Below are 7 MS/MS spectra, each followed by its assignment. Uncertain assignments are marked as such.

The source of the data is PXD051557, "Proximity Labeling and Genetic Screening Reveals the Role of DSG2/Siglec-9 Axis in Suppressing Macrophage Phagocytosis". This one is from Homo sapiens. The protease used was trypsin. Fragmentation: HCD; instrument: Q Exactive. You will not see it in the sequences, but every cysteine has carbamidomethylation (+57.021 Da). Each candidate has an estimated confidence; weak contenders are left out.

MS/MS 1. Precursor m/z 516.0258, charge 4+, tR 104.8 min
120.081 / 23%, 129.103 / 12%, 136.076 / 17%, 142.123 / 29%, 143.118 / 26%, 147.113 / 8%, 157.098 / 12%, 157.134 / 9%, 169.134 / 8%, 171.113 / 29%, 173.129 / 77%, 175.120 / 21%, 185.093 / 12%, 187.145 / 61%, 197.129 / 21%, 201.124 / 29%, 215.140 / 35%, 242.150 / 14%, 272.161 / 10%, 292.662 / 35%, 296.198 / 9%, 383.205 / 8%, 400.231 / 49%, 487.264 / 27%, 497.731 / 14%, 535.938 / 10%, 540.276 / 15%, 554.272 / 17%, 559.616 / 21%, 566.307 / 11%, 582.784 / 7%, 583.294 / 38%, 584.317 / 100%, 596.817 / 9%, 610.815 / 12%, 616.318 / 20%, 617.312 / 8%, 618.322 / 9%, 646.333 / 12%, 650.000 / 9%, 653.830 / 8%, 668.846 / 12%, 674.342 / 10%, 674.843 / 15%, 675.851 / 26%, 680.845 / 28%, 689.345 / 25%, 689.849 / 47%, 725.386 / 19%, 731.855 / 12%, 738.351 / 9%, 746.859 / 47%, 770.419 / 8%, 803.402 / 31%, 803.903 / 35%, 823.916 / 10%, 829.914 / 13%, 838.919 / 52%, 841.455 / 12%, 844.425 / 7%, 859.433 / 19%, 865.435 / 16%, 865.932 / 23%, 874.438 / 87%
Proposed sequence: unidentified

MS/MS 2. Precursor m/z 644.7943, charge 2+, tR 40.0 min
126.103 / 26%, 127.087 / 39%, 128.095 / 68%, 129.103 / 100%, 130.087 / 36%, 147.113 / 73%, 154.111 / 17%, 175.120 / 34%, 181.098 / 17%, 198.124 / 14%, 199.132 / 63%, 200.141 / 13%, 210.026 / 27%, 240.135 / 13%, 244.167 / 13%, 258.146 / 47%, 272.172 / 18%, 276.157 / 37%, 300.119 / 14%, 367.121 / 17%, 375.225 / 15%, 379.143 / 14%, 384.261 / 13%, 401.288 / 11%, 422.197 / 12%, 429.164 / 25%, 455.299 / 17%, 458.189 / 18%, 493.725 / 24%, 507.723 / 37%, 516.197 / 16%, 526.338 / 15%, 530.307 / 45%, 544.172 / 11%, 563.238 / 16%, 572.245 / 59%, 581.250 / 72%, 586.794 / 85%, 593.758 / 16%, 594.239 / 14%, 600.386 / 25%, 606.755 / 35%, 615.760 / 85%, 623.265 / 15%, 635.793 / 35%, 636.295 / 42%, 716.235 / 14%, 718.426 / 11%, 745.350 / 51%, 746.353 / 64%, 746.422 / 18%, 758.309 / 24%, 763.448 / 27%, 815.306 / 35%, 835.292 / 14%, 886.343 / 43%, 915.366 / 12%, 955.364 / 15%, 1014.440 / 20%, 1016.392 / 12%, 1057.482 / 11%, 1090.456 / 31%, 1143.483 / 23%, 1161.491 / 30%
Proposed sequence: KALAAAGYDVEK + an iron(III) ion in place of three protons (+52.911 Da) (site open), 90%
Identified fragments: y1-H2O+ 129.103; y1-NH3+ 130.087; y1+ 147.113; b2+ 200.141; y2-H2O+ 258.146; y2+ 276.157; y3+ 375.225; b4+ 384.261; b5+ 455.299; b6+ 526.338; p-H2O++ 635.793; p-H2O++ iso1 636.295; a8+ 718.426; b8+ 746.422

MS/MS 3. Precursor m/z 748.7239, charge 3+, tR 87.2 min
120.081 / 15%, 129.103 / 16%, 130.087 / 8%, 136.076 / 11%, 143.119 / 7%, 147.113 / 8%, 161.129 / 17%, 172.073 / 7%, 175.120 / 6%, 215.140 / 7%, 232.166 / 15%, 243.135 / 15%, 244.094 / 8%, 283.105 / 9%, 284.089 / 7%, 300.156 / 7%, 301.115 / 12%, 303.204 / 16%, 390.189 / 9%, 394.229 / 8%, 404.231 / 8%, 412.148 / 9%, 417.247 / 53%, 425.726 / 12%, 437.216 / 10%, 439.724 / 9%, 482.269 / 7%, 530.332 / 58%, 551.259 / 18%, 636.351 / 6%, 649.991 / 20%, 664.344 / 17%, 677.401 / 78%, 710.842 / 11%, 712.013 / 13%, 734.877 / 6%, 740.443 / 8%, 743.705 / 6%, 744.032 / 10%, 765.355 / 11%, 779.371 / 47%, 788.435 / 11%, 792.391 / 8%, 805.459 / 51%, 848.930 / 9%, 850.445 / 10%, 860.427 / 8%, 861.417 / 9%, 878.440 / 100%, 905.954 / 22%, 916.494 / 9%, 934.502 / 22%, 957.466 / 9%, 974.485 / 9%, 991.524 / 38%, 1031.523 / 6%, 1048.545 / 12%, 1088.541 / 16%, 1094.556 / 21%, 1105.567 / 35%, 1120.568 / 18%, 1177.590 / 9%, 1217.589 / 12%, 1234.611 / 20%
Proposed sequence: FQFQDVTGEFVACLLSLLR with an M+1 precursor, 25%; or other, 75%
Identified fragments: imm(F) 120.081; y1+ 175.120; b4+ 551.259; b6+ 765.355; y18++ 1048.545

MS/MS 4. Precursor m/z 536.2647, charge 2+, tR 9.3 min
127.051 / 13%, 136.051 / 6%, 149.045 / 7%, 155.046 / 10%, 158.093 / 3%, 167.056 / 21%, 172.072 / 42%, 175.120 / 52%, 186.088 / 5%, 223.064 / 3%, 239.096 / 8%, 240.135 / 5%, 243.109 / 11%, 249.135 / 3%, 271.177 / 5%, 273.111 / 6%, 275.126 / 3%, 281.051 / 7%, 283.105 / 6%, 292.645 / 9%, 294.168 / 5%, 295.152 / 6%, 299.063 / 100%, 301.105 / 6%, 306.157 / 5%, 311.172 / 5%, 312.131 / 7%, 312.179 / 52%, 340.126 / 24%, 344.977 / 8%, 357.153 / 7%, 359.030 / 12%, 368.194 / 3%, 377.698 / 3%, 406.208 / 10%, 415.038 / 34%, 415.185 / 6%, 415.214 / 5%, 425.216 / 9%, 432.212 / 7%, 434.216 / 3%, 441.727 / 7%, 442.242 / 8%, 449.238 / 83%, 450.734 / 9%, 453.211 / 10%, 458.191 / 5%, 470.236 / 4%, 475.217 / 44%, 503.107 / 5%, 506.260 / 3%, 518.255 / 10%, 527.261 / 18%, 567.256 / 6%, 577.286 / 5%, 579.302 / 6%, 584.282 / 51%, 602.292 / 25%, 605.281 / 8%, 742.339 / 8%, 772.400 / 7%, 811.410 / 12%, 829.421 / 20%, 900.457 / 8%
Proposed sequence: GNAGGLH(ox)HHR, 75%; or other, 25%
Identified fragments: b2-NH3+ 155.046; y1-NH3+ 158.093; b2+ 172.072; y1+ 175.120; int NA 186.088; b3+ 243.109; int HH 275.126; b4-NH3+ 283.105; y2-H2O+ 294.168; y2-NH3+ 295.152; y2+ 312.179; b5-NH3+ 340.126; b5+ 357.153; y7++ 415.214; y3-NH3+ 432.212; a6+ 442.242; y3+ 449.238; y8++ 450.734; b6-NH3+ 453.211; b6+ 470.236; p-H2O++ 527.261; y4-H2O+ 584.282; y4+ 602.292; b7-H2O+ 605.281; b8-H2O+ 742.339; y6+ 772.400; y7+ 829.421; y8+ 900.457

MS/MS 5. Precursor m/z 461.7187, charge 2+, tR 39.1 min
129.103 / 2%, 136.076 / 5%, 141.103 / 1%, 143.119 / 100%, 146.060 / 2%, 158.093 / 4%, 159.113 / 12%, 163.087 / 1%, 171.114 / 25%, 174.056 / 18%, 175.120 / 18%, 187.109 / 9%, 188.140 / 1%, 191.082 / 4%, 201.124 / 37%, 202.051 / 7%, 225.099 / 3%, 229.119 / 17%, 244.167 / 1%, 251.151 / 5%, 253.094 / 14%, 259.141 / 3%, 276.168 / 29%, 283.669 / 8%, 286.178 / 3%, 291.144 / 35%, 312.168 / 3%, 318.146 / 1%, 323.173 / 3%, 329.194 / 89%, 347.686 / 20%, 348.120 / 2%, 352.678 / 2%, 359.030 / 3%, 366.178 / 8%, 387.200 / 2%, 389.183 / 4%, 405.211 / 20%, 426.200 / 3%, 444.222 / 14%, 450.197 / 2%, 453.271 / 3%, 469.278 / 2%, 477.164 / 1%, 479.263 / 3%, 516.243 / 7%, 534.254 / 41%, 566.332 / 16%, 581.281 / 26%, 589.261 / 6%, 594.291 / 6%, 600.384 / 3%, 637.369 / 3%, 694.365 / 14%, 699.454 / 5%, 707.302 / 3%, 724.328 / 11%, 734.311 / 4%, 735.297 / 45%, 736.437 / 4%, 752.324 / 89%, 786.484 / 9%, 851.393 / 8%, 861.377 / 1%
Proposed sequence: AVW(diox)EETR, 90%
Mass error: +3.9 ppm
Backbone bonds with an ion: 6 of 6
Stretches of unproven order: none
Identified fragments: a2+ 143.119; y1-NH3+ 158.093; b2+ 171.114; y1+ 175.120; y2-NH3+ 259.141; y2+ 276.168; int VW(diox) 318.146; int W(diox)E 348.120; y3-H2O+ 387.200; b3+ 389.183; y3+ 405.211; y6++ 426.200; int W(diox)EE 477.164; y4-H2O+ 516.243; y4+ 534.254; y5-H2O+ 734.311; y5-NH3+ 735.297; y5+ 752.324; y6+ 851.393

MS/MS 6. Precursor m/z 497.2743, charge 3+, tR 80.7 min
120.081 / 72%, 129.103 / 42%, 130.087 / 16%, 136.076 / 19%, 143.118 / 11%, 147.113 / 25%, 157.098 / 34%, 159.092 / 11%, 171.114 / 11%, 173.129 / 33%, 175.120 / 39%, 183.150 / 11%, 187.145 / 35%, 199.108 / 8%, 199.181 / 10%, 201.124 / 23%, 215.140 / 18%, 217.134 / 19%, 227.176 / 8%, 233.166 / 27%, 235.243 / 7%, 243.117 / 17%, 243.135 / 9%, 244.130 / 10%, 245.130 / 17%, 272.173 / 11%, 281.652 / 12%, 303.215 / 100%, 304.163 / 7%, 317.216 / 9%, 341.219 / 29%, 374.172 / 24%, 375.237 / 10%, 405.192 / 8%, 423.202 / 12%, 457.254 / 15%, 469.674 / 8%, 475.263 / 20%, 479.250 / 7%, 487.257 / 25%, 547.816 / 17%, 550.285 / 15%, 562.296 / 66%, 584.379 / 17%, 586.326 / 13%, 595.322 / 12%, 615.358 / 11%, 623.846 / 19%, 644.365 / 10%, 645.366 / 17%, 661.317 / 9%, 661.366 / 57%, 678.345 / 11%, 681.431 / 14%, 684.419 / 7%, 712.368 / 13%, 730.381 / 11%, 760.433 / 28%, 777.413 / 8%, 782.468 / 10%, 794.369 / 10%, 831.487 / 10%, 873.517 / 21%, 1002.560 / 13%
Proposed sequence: VGSPFELVVSGN(deam)KR, 98%
Mass error: +5.0 ppm
Backbone bonds with an ion: 10 of 13
Stretches of unproven order: V1-G2, P4-F5, G11-N12
Identified fragments: imm(F) 120.081; a2+ 129.103; b2+ 157.098; y1+ 175.120; int EL-CO 215.140; int PF-CO 217.134; int EL 243.135; b3+ 244.130; int PF 245.130; y5++ 281.652; y2+ 303.215; int PFE 374.172; y4-H2O+ 457.254; y4+ 475.263; int PFEL 487.257; y5+ 562.296; int PFELV 586.326; y11++ 623.846; y6+ 661.366; b7-H2O+ 712.368; b7+ 730.381; y7+ 760.433; y8+ 873.517; y9+ 1002.560

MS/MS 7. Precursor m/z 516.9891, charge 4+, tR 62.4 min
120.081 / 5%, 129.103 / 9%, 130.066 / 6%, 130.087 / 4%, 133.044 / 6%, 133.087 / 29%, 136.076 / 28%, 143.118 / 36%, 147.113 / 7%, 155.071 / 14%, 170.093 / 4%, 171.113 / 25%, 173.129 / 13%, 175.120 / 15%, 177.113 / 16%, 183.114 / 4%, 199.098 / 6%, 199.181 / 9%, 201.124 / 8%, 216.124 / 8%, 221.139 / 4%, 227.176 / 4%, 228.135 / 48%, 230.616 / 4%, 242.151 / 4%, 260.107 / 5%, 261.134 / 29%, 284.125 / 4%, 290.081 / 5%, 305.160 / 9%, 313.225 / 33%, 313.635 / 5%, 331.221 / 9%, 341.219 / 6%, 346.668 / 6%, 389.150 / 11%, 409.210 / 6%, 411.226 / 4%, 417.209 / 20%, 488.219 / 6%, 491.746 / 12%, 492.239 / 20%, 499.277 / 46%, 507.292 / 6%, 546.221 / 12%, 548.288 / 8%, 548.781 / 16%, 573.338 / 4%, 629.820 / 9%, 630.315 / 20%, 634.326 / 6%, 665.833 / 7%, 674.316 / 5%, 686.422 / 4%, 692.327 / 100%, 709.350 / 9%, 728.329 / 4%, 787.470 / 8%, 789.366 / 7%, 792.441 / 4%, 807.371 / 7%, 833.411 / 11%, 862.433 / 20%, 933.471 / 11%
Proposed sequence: VCEVCSAYLGLHDN(deam)DRR, 85%; or other, 15%
Mass error: +5.8 ppm
Backbone bonds with an ion: 10 of 16
Stretches of unproven order: V1-C2, G10-D15
Identified fragments: imm(C(cam)) 133.044; imm(Y) 136.076; y1+ 175.120; b2+ 260.107; y2+ 331.221; b3+ 389.150; b4+ 488.219; y8++ 492.239; y9++ 548.781; y10++ 630.315; y11++ 665.833; y12++ 709.350; y13++ 789.366